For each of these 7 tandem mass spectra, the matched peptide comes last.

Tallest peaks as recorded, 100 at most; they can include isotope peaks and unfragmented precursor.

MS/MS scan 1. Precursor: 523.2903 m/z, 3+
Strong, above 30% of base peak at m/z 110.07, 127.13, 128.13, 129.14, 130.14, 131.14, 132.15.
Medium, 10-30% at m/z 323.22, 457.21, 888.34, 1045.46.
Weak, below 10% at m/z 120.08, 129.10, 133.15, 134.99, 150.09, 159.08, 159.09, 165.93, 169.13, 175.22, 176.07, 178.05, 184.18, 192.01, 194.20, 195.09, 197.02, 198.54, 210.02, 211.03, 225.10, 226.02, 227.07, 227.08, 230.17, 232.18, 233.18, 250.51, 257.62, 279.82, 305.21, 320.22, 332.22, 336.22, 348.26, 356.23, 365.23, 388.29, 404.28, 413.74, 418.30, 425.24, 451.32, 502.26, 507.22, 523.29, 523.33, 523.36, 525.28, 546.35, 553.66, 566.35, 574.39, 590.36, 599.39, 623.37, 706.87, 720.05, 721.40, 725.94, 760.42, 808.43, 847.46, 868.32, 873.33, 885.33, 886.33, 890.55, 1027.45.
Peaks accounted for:
110.07  imm. H
127.13  reporter
128.13  reporter
129.14  reporter
130.14  reporter
131.14  reporter
132.15  reporter
133.15  reporter
159.09  imm. W
305.21  tag ion
404.28  b1
451.32  y1
523.29  p+++
566.35  y2
590.36  b2
623.37  y3
721.40  b3
760.42  y4
808.43  b4
847.46  y5
Sequence: (tmtpro)-VWMSHGDK(tmtpro)
Chance of being right: 0.99
Modifications: a TMTpro tag on the N-terminus and a TMTpro tag on K8
Share of listed intensity explained: 79%
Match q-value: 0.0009

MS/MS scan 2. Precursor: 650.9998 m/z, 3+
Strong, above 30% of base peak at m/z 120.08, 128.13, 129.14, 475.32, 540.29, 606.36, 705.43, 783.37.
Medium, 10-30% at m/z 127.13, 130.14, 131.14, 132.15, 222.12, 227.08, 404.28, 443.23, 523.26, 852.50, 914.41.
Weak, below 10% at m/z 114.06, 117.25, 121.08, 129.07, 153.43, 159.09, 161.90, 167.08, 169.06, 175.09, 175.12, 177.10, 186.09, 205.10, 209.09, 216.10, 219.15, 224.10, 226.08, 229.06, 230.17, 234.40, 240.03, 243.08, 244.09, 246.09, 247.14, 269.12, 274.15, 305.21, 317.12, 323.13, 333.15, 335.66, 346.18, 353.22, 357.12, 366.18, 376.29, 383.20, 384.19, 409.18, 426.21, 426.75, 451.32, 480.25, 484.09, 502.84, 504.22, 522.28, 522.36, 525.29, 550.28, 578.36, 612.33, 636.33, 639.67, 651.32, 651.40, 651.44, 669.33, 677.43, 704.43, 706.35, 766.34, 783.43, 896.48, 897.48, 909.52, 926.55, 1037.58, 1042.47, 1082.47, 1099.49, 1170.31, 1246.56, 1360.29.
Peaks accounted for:
120.08  imm. F
121.08  imm. F 13C
127.13  reporter
128.13  reporter
129.14  reporter
130.14  reporter
131.14  reporter
132.15  reporter
175.12  y1
177.10  internal FG-CO
186.09  internal GQ
205.10  internal FG
216.10  internal NE-CO
219.15  internal VF-CO
222.12  y4++
226.08  internal NE-H2O
244.09  internal NE
246.09  internal MN
247.14  internal VF
269.12  internal PGN
305.21  tag ion
317.12  internal GQM
333.15  internal FGQ
346.18  y3
366.18  internal PPGN
376.29  a1
404.28  b1
426.21  y4-NH3
443.23  y4
475.32  b2
523.26  y5-NH3
540.29  y5
578.36  a3
606.36  b3
669.33  y6
677.43  a4
705.43  b4
766.34  y7-NH3
783.37  y7
852.50  b5
909.52  b6
914.41  y8
1037.58  b7
1042.47  y9
1082.47  y10-NH3
1099.49  y10
1246.56  y11
Sequence: (tmtpro)-VAMVFGQMNEPPGNR
Chance of being right: 0.99
Modifications: a TMTpro tag on the N-terminus
Share of listed intensity explained: 85%
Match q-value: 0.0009

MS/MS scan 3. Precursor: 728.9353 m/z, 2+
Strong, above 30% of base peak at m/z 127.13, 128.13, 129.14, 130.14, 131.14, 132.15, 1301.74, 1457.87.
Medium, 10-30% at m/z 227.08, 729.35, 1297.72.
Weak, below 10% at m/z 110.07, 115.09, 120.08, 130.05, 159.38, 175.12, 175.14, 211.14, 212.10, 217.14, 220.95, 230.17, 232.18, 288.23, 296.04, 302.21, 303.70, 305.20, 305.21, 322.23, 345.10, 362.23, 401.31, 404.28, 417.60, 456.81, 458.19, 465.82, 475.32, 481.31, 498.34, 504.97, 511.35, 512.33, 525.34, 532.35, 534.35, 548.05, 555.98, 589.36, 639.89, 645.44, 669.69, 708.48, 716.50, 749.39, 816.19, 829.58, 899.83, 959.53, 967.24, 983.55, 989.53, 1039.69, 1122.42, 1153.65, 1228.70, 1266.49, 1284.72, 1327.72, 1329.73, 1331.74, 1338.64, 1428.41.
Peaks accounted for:
127.13  reporter
128.13  reporter
129.14  reporter
130.14  reporter
131.14  reporter
132.15  reporter
175.12  y1
305.21  tag ion
362.23  b1
475.32  b2
481.31  y4-NH3
498.34  y4
589.36  b3
708.48  y6
749.39  b4
959.53  b6
Sequence: (tmtpro)-GLNC(cam)PLPILR
Chance of being right: 0.90
Modifications: a TMTpro tag on the N-terminus and carbamidomethylation on C4
Share of listed intensity explained: 51%
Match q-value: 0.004

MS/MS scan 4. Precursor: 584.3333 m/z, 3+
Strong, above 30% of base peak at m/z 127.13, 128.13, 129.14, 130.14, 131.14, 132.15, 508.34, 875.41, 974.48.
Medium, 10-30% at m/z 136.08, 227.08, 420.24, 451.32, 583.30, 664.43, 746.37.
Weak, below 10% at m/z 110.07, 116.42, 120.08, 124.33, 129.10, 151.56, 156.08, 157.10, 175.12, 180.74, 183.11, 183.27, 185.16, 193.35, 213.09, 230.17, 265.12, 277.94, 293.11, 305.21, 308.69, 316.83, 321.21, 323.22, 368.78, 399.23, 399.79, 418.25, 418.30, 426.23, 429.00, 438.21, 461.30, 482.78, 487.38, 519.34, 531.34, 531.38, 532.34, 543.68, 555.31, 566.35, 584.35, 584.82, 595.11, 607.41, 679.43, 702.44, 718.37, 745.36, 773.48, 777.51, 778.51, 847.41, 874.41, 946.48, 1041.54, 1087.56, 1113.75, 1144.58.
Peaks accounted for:
127.13  reporter
128.13  reporter
129.10  internal GV-CO
129.14  reporter
130.14  reporter
131.14  reporter
132.15  reporter
136.08  imm. Y
157.10  internal GV
265.12  internal YE-CO
293.11  internal YE
305.21  tag ion
399.23  internal EVLG
420.24  b1
451.32  y1
508.34  y2
555.31  a2
607.41  y3
664.43  y4
718.37  a3
746.37  b3
777.51  y5
847.41  a4
875.41  b4
946.48  a5
974.48  b5
1087.56  b6
1144.58  b7
Sequence: (tmtpro)-DYYEVLGVGK(tmtpro)
Chance of being right: 0.99
Modifications: a TMTpro tag on the N-terminus and a TMTpro tag on K10
Share of listed intensity explained: 81%
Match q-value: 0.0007

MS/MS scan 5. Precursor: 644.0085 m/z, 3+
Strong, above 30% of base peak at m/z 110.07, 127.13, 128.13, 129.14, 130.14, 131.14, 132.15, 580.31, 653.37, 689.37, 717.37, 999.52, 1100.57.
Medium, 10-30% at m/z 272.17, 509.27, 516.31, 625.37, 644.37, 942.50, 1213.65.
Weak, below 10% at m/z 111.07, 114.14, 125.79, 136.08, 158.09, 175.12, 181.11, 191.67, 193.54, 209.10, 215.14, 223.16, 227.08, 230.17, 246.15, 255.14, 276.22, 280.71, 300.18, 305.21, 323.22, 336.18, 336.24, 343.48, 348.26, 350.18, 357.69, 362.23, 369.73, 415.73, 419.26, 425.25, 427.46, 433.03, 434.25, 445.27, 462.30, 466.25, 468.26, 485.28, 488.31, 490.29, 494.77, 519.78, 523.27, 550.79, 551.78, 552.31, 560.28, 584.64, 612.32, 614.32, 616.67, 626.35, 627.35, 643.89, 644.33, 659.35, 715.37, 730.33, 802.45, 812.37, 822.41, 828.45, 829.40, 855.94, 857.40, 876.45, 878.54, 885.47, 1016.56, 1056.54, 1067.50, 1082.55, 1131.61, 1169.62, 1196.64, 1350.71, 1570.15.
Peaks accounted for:
110.07  imm. H
111.07  imm. H 13C
127.13  reporter
128.13  reporter
129.14  reporter
130.14  reporter
131.14  reporter
132.15  reporter
158.09  y1-NH3
175.12  y1
181.11  internal AH-CO
209.10  internal AH
215.14  internal IT
255.14  y2-NH3
272.17  y2
305.21  tag ion
350.18  b4-H2O++
362.23  b1
415.73  b5++
445.27  b2-CH4SO
466.25  b6++
468.26  y4-NH3
485.28  y4
494.77  b7++
509.27  b2
516.31  b3-CH4SO
523.27  b8++
550.79  y11++
551.78  b9++
552.31  a3
580.31  b3
614.32  y5
653.37  b4-CH4SO
689.37  a4
715.37  y6
717.37  b4
828.45  y7
885.47  y8
942.50  y9
999.52  y10
1082.55  y11-H2O
1100.57  y11
1213.65  y12
1350.71  y13
Sequence: (tmtpro)-GM(ox)AHITGGGLTENVPR
Chance of being right: 0.99
Modifications: a TMTpro tag on the N-terminus and oxidation on M2
Share of listed intensity explained: 84%
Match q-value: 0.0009

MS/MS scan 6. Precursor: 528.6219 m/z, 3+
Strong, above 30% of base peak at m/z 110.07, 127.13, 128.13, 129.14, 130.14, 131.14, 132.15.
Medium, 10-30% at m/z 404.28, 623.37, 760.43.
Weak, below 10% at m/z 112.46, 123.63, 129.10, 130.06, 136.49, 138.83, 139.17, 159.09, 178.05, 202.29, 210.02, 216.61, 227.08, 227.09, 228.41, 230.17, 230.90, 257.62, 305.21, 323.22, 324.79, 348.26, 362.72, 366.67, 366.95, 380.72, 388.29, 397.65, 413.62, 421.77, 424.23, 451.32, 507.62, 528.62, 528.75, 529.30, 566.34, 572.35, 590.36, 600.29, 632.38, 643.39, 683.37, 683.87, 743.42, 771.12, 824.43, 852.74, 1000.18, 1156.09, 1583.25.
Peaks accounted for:
110.07  imm. H
127.13  reporter
128.13  reporter
129.14  reporter
130.14  reporter
131.14  reporter
132.15  reporter
159.09  imm. W
305.21  tag ion
380.72  y4++
404.28  b1
424.23  y5++
451.32  y1
528.62  p+++
566.34  y2
572.35  b2-H2O
590.36  b2
623.37  y3
760.43  y4
824.43  b4
Sequence: (tmtpro)-VWM(ox)SHGDK(tmtpro)
Chance of being right: 0.99
Modifications: a TMTpro tag on the N-terminus, oxidation on M3 and a TMTpro tag on K8
Share of listed intensity explained: 84%
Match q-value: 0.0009

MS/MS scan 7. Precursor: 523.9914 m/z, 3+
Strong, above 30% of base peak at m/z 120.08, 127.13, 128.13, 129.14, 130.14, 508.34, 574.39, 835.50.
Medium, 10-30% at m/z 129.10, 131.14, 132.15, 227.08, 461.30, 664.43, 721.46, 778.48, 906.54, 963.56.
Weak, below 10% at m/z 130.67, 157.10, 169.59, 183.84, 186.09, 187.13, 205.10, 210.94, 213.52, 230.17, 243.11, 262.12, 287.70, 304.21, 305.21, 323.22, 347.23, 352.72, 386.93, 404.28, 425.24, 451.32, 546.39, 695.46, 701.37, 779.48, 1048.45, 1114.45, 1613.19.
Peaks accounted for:
120.08  imm. F
127.13  reporter
128.13  reporter
129.10  internal GV-CO
129.14  reporter
130.14  reporter
131.14  reporter
132.15  reporter
157.10  internal GV
186.09  internal GGA
205.10  internal FG
243.11  internal GGAG
262.12  internal FGG
304.21  y3++
305.21  tag ion
404.28  b1
451.32  y1
461.30  b2
508.34  y2
546.39  a3
574.39  b3
664.43  y4
721.46  b4
778.48  b5
779.48  b5 13C
835.50  b6
906.54  b7
963.56  b8
Sequence: (tmtpro)-VGLFGGAGVGK(tmtpro)
Chance of being right: 0.99
Modifications: a TMTpro tag on the N-terminus and a TMTpro tag on K11
Share of listed intensity explained: 92%
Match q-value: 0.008

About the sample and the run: The proteins had been digested by trypsin. MS/MS acquired on Orbitrap Exploris 480. Peaks come from MaxQuant's processed lists, in which most multiply charged fragments are given as 1+.